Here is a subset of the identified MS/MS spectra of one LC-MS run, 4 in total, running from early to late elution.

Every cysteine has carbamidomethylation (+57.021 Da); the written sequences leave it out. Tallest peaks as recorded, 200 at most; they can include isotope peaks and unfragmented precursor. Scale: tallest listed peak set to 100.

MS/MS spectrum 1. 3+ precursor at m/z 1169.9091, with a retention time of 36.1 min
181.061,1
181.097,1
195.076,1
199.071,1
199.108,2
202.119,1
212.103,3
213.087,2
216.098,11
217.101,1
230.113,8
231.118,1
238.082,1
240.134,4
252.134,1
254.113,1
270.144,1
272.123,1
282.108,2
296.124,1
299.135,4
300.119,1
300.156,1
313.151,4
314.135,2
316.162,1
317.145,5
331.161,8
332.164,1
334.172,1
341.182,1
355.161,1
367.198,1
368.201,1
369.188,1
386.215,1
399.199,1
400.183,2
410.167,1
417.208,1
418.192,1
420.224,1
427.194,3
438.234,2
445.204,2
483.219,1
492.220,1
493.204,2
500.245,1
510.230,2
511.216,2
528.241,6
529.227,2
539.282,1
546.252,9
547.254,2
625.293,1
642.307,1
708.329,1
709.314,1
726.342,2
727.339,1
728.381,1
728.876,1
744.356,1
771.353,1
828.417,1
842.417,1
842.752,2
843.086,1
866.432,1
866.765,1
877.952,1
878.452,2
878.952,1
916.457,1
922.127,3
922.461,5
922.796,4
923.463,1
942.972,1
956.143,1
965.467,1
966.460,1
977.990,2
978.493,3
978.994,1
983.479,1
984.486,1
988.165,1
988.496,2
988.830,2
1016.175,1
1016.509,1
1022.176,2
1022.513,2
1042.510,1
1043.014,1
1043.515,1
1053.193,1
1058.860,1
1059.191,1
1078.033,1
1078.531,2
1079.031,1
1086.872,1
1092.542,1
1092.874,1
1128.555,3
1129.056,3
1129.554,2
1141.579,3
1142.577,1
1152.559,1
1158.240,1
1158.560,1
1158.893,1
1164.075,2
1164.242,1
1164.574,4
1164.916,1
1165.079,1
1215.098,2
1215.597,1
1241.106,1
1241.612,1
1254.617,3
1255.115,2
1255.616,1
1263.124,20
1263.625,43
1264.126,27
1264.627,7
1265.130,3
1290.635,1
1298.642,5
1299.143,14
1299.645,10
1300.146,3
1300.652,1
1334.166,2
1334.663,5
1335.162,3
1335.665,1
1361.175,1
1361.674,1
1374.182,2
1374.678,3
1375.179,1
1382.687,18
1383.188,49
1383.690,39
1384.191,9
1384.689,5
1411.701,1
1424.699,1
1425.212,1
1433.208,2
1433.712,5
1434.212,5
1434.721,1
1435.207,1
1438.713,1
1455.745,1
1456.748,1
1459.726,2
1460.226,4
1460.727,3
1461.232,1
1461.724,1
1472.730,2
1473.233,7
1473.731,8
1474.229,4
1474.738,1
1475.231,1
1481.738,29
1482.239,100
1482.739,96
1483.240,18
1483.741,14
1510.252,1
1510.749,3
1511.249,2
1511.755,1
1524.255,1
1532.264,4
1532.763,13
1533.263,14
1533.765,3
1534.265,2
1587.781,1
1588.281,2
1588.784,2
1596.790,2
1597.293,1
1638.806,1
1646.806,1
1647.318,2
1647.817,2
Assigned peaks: 386.215 is y3; 1141.579 is y11; 1455.745 is y14; 728.381 is y14^2+; 828.417 is y16^2+; 877.952 is y17^2+; 977.990 is y19^2+; 1042.510 is y20^2+; 1078.033 is y21^2+; 1128.555 is y22^2+; 1164.075 is y23^2+; 1263.124 is y25^2+; 1298.642 is y26^2+; 1334.166 is y27^2+; 1382.687 is y28^2+; 1433.208 is y29^2+; 1481.738 is y30^2+; 1532.264 is y31^2+; 1646.806 is y33^2+; 216.098 is b2; 317.145 is b3; 445.204 is b4; 546.252 is b5; 744.356 is b7; 983.479 is b10; 1424.699 is b15; 368.201 is y3-18; 369.188 is y3-17; 1438.713 is y14-17; 1638.806 is y16-17; 1254.617 is y25-17^2+; 1374.182 is y28-17^2+; 1472.730 is y30-18^2+; 1473.233 is y30-17^2+; 1587.781 is y32-17^2+; 199.071 is b2-17; 299.135 is b3-18; 300.119 is b3-17; 427.194 is b4-18; 528.241 is b5-18; 529.227 is b5-17; 625.293 is b6-18; 726.342 is b7-18; 965.467 is b10-18; 417.208 is a4; 1164.242 is precursor-17^3+; 212.103 is int(ASA-18); 230.113 is int(ASA); 240.134 is int(PAA); 252.134 is int(TPA-18); 254.113 is int(AEA-18); 270.144 is int(TPA); 272.123 is int(AEA); 300.156 is int(TPT); 313.151 is int(TQT-18); 331.161 is int(TQT); 341.182 is int(TPAA); 367.198 is int(PTPA); 438.234 is int(PTPAA); 217.101 is b2 iso1; 231.118 is int(ASA) iso1; 332.164 is int(TQT) iso1; 547.254 is b5 iso1; 878.452 is y17^2+ iso1; 878.952 is y17^2+ iso2; 978.493 is y19^2+ iso1; 978.994 is y19^2+ iso2; 984.486 is b10 iso1; 1043.014 is y20^2+ iso1; 1043.515 is y20^2+ iso2; 1078.531 is y21^2+ iso1; 1079.031 is y21^2+ iso2; 1129.056 is y22^2+ iso1; 1129.554 is y22^2+ iso2; 1142.577 is y11 iso1; 1164.574 is precursor-17^3+ iso1; 1164.916 is precursor-17^3+ iso2; 1255.115 is y25-17^2+ iso1; 1255.616 is y25-17^2+ iso2; 1263.625 is y25^2+ iso1; 1264.126 is y25^2+ iso2; 1264.627 is y25^2+ iso3; 1299.143 is y26^2+ iso1; 1299.645 is y26^2+ iso2; 1300.146 is y26^2+ iso3; 1334.663 is y27^2+ iso1; 1335.162 is y27^2+ iso2; 1335.665 is y27^2+ iso3; 1374.678 is y28-17^2+ iso1; 1375.179 is y28-17^2+ iso2; 1383.188 is y28^2+ iso1; 1383.690 is y28^2+ iso2; 1384.191 is y28^2+ iso3; 1433.712 is y29^2+ iso1; 1434.212 is y29^2+ iso2; 1434.721 is y29^2+ iso3; 1456.748 is y14 iso1; 1473.731 is y30-17^2+ iso1; 1474.229 is y30-17^2+ iso2; 1474.738 is y30-17^2+ iso3; 1588.281 is y32-17^2+ iso1; 1588.784 is y32-17^2+ iso2; 1647.318 is y33^2+ iso1; 1647.817 is y33^2+ iso2
Rank 1: SQTQTPTPAAPTATAEAEVAETGRPASAVMQAPNR
Confidence: fairly high
PTMs: none | Protein match: NADH-ubiquinone oxidoreductase-like protein (CTHT_0026400, G0S6J1)

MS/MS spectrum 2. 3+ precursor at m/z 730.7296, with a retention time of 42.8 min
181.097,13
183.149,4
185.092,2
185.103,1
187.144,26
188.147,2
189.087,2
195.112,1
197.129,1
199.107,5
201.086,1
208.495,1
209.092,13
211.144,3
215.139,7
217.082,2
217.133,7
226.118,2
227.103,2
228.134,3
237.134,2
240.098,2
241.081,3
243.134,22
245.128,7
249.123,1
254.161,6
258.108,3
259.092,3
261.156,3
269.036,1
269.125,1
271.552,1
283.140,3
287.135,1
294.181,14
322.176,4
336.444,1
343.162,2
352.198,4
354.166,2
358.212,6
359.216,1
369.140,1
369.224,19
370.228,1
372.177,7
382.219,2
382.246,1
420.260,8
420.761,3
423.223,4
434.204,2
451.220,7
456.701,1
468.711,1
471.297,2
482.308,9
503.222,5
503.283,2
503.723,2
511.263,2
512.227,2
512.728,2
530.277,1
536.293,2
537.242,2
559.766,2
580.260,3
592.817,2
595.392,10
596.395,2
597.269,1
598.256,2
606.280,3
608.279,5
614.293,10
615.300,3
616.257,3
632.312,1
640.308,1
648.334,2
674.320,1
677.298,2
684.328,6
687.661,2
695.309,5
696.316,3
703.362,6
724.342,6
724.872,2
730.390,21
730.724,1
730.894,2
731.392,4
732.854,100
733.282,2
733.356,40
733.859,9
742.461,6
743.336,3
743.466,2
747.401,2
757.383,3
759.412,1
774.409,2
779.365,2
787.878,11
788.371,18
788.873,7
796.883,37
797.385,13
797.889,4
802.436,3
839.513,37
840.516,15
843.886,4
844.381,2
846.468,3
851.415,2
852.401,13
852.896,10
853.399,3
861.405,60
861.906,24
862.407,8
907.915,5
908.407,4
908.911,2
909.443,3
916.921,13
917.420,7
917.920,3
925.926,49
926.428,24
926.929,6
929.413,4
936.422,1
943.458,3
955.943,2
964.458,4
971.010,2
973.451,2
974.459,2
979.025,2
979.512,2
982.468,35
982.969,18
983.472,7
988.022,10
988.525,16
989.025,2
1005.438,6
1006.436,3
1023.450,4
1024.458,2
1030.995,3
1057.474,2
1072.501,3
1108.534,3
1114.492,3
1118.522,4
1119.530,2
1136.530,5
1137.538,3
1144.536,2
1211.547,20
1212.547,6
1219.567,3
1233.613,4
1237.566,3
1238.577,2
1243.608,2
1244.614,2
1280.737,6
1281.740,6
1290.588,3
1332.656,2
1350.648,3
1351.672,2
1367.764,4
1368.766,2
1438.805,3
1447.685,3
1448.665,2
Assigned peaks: 369.224 is y3; 482.308 is y4; 595.392 is y5; 742.461 is y6; 839.513 is y7; 420.260 is y7^2+; 1280.737 is y12; 1367.764 is y13; 1438.805 is y14; 988.022 is y19^2+; 215.139 is b2; 909.443 is b9; 254.161 is y2-18; 352.198 is y3-17; 979.025 is y19-18^2+; 979.512 is y19-17^2+; 197.129 is b2-18; 294.181 is b3-18; 1219.567 is b13-18; 1332.656 is b14-18; 187.144 is a2; 730.390 is precursor^3+; 343.162 is int(ASPS); 358.212 is int(LPF); 471.297 is int(LPFL); 537.242 is int(PSTNH); 608.279 is int(PSTNHA); 188.147 is a2 iso1; 359.216 is int(LPF) iso1; 370.228 is y3 iso1; 420.761 is y7^2+ iso1; 596.395 is y5 iso1; 730.724 is precursor^3+ iso1; 743.466 is y6 iso1; 840.516 is y7 iso1; 988.525 is y19^2+ iso1; 989.025 is y19^2+ iso2; 1281.740 is y12 iso1; 1368.766 is y13 iso1
Rank 1: TLPSTNHASPSGSLPFLLPPR selected as M+1
Confidence: high
PTMs: none | Protein match: Thioredoxin-like fold domain-containing protein (CTHT_0051560, G0SDF1)

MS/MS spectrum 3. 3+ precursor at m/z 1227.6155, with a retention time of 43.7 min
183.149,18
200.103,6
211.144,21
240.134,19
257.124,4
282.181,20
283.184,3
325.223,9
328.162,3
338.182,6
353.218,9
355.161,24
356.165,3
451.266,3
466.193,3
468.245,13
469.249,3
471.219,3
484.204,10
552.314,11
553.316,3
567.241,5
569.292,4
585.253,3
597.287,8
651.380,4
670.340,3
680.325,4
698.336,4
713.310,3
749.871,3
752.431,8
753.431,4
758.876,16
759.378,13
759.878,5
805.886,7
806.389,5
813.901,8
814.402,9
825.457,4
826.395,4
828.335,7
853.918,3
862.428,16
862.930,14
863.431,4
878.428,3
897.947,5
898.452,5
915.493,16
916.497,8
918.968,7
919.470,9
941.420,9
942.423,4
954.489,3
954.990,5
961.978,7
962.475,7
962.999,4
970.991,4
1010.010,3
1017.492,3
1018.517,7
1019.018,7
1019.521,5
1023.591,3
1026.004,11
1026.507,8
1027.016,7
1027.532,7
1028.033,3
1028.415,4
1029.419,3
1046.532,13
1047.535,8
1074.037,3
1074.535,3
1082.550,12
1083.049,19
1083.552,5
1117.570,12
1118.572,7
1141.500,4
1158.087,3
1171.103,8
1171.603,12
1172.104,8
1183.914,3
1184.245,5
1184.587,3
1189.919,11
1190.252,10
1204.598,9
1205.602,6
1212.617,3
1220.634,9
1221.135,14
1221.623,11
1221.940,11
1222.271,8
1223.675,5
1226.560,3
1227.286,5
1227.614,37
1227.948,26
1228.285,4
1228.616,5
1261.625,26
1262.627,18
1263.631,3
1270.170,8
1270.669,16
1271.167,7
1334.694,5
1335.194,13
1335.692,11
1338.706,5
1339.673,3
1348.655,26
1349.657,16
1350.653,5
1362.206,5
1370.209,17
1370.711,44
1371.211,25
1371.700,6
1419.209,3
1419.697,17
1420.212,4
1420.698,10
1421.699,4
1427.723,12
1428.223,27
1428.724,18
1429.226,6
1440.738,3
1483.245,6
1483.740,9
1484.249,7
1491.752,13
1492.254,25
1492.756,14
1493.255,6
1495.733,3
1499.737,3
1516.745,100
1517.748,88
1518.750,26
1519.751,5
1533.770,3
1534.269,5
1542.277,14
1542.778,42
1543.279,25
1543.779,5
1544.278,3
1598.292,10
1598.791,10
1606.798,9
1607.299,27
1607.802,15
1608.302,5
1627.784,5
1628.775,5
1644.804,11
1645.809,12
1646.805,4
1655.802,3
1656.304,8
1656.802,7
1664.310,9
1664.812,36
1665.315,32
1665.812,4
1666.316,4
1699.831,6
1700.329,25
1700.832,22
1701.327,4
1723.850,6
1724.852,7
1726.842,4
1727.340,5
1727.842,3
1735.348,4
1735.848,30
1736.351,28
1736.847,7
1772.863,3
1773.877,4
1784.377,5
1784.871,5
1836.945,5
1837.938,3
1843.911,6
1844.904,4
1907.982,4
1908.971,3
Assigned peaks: 338.182 is y2; 451.266 is y3; 552.314 is y4; 651.380 is y5; 752.431 is y6; 915.493 is y7; 1046.532 is y8; 1117.570 is y9; 1204.598 is y10; 1261.625 is y11; 1348.655 is y12; 1419.697 is y13; 1516.745 is y14; 758.876 is y14^2+; 1644.804 is y15; 1772.863 is y16; 1843.911 is y17; 1171.103 is y21^2+; 1220.634 is y22^2+; 1270.170 is y23^2+; 1334.694 is y24^2+; 1370.209 is y25^2+; 1427.723 is y26^2+; 1491.752 is y27^2+; 1542.277 is y28^2+; 1606.798 is y29^2+; 1664.310 is y30^2+; 1699.831 is y31^2+; 1735.348 is y32^2+; 211.144 is b2; 282.181 is b3; 353.218 is b4; 468.245 is b5; 597.287 is b6; 698.336 is b7; 826.395 is b8; 941.420 is b9; 1141.500 is b11; 1495.733 is b14; 1723.850 is b16; 862.428 is b16^2+; 1836.945 is b17; 918.968 is b17^2+; 1907.982 is b18; 954.489 is b18^2+; 1018.517 is b19^2+; 1082.550 is b20^2+; 749.871 is y14-18^2+; 1627.784 is y15-17; 813.901 is y15-18^2+; 878.428 is y16-17^2+; 1419.209 is y26-17^2+; 1483.245 is y27-17^2+; 1533.770 is y28-17^2+; 1598.292 is y29-17^2+; 1655.802 is y30-17^2+; 1726.842 is y32-17^2+; 680.325 is b7-18; 853.918 is b16-17^2+; 1010.010 is b19-17^2+; 1074.037 is b20-17^2+; 1158.087 is b22-17^2+; 183.149 is a2; 325.223 is a4; 569.292 is a6; 670.340 is a7; 1227.286 is precursor^3+; 200.103 is int(AQ); 240.134 is int(PAA); 257.124 is int(QQ); 328.162 is int(AQQ); 355.161 is int(PAAD); 471.219 is int(PASGSA); 484.204 is int(PAADE); 585.253 is int(PAADET); 283.184 is b3 iso1; 356.165 is int(PAAD) iso1; 469.249 is b5 iso1; 553.316 is y4 iso1; 753.431 is y6 iso1; 759.378 is y14^2+ iso1; 759.878 is y14^2+ iso2; 814.402 is y15-18^2+ iso1; 862.930 is b16^2+ iso1; 863.431 is b16^2+ iso2; 916.497 is y7 iso1; 919.470 is b17^2+ iso1; 942.423 is b9 iso1; 954.990 is b18^2+ iso1; 1019.018 is b19^2+ iso1; 1019.521 is b19^2+ iso2; 1047.535 is y8 iso1; 1074.535 is b20-17^2+ iso1; 1083.049 is b20^2+ iso1; 1083.552 is b20^2+ iso2; 1118.572 is y9 iso1; 1171.603 is y21^2+ iso1; 1172.104 is y21^2+ iso2; 1205.602 is y10 iso1; 1221.135 is y22^2+ iso1; 1227.614 is precursor^3+ iso1; 1227.948 is precursor^3+ iso2; 1228.285 is precursor^3+ iso3; 1262.627 is y11 iso1; 1263.631 is y11 iso2; 1270.669 is y23^2+ iso1; 1271.167 is y23^2+ iso2; 1335.194 is y24^2+ iso1; 1335.692 is y24^2+ iso2; 1349.657 is y12 iso1; 1350.653 is y12 iso2; 1370.711 is y25^2+ iso1; 1371.211 is y25^2+ iso2; 1420.698 is y13 iso1; 1421.699 is y13 iso2; 1428.223 is y26^2+ iso1; 1428.724 is y26^2+ iso2; 1429.226 is y26^2+ iso3; 1483.740 is y27-17^2+ iso1; 1484.249 is y27-17^2+ iso2; 1492.254 is y27^2+ iso1; 1492.756 is y27^2+ iso2; 1493.255 is y27^2+ iso3; 1517.748 is y14 iso1; 1518.750 is y14 iso2; 1519.751 is y14 iso3; 1534.269 is y28-17^2+ iso1; 1542.778 is y28^2+ iso1; 1543.279 is y28^2+ iso2; 1543.779 is y28^2+ iso3; 1598.791 is y29-17^2+ iso1; 1607.299 is y29^2+ iso1; 1607.802 is y29^2+ iso2; 1608.302 is y29^2+ iso3; 1628.775 is y15-17 iso1; 1645.809 is y15 iso1; 1646.805 is y15 iso2; 1656.304 is y30-17^2+ iso1; 1656.802 is y30-17^2+ iso2; 1664.812 is y30^2+ iso1; 1665.315 is y30^2+ iso2; 1665.812 is y30^2+ iso3; 1700.329 is y31^2+ iso1; 1700.832 is y31^2+ iso2; 1701.327 is y31^2+ iso3; 1724.852 is b16 iso1; 1727.340 is y32-17^2+ iso1; 1727.842 is y32-17^2+ iso2; 1735.848 is y32^2+ iso1; 1736.351 is y32^2+ iso2; 1736.847 is y32^2+ iso3; 1773.877 is y16 iso1; 1837.938 is b17 iso1; 1844.904 is y17 iso1; 1908.971 is b18 iso1
Rank 1: LPAADETQDAEVVRVEIAQQPASGSAMYTVTIYR selected as M+1
Confidence: high
PTMs: none | Protein match: Acetyl-CoA hydrolase (CTHT_0015140, G0S1X1)

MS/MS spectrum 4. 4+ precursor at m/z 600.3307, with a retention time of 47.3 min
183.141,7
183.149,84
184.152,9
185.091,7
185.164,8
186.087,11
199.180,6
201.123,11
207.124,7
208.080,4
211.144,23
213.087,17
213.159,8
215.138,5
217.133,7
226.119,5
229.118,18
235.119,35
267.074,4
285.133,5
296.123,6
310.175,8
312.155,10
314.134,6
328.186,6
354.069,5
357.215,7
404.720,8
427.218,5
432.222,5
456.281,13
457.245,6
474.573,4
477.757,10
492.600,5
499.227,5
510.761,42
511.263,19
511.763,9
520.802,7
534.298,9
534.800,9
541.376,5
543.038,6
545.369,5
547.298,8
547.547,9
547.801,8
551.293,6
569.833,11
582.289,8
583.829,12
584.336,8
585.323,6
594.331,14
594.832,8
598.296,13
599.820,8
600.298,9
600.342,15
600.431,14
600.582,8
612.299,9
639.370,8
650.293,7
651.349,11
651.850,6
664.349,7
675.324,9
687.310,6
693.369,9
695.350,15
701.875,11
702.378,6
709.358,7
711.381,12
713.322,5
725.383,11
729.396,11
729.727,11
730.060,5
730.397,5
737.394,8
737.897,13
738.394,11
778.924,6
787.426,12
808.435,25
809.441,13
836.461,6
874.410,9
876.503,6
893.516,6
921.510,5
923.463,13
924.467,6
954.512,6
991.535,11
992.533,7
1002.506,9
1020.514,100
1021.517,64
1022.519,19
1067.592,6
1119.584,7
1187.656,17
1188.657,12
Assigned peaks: 664.349 is y6; 876.503 is y8; 991.535 is y9; 1187.656 is y11; 594.331 is y11^2+; 651.349 is y12^2+; 701.875 is y13^2+; 737.394 is y14^2+; 836.461 is y16^2+; 186.087 is b2; 612.299 is b6; 725.383 is b7; 585.323 is y11-18^2+; 693.369 is y13-17^2+; 594.832 is y11^2+ iso1; 651.850 is y12^2+ iso1; 702.378 is y13^2+ iso1; 737.897 is y14^2+ iso1; 738.394 is y14^2+ iso2; 992.533 is y9 iso1; 1188.657 is y11 iso1
Rank 1: NAPDTILVVATNPVDVLTHAAHK selected as M+2
Confidence: fairly high
PTMs: none | Protein match: L-lactate dehydrogenase (CTHT_0055530, G0SC13)

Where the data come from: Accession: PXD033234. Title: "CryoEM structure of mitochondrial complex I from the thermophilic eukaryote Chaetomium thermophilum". Biological source: Thermochaetoides thermophila. The sample: material: purified mitochondrial complex I. The proteins had been digested by trypsin. The spectra come from Orbitrap Fusion Lumos, and fragmentation was by HCD.